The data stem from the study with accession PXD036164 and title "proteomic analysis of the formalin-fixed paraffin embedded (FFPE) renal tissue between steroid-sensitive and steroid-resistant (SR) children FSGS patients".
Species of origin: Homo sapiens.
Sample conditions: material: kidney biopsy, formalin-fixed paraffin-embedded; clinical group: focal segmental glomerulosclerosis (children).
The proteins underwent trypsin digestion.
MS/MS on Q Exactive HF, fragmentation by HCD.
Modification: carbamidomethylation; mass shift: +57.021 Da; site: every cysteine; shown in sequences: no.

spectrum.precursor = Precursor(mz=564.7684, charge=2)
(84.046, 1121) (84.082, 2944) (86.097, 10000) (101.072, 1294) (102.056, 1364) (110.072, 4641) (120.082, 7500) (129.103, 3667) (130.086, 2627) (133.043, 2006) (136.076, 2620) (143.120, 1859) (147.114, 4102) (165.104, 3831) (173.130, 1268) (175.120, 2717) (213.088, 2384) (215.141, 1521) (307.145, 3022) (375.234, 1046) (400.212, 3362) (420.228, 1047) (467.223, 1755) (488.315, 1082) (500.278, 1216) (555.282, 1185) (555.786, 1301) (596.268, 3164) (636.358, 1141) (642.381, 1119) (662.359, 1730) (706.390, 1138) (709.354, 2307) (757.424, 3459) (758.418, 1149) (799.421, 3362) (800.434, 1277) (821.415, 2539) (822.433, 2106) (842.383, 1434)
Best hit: FCDAM(+15.99)ISIR [99%]
Modifications: oxidation on M5 | Chemical formula: C47H77N13O15S2 | Mass error: +10.5 ppm | Bonds covered: 5 of 8 | Taxon: Homo sapiens
Annotated peaks: 86.097 is imm L/I; 120.082 is imm F; 133.043 is imm C(cam); 175.120 is y1; 375.234 is y3; 488.315 is y4; 706.390 is y6; 821.415 is y7